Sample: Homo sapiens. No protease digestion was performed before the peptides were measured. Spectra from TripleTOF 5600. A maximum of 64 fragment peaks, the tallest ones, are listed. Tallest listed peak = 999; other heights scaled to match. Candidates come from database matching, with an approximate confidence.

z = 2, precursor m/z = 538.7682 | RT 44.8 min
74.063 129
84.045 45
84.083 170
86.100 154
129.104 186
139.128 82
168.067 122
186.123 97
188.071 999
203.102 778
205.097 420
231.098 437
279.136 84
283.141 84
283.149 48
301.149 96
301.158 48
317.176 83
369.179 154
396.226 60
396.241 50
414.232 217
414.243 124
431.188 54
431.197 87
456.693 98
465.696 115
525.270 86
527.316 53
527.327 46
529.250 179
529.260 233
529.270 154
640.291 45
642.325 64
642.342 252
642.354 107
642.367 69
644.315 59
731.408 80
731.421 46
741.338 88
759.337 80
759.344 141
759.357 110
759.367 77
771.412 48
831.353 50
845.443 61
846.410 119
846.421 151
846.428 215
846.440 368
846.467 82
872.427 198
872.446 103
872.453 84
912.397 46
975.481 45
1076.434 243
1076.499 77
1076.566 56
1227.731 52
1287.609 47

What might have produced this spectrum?
TEDGKLDIW
Conf.: 99%

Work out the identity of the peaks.
a2 (203.102), b2 (231.098), y1 (205.097), y7 (846.440), DGKL internal (414.232), b8 (872.427), b7 (759.357), DGK internal (301.149), b7-H2O (741.338), y6 (731.408), b6 (644.315), y8 (975.481), immonium E-H2O (84.045)

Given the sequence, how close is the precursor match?
The m/z should be 538.7666 in theory, so the error is +3.0 ppm.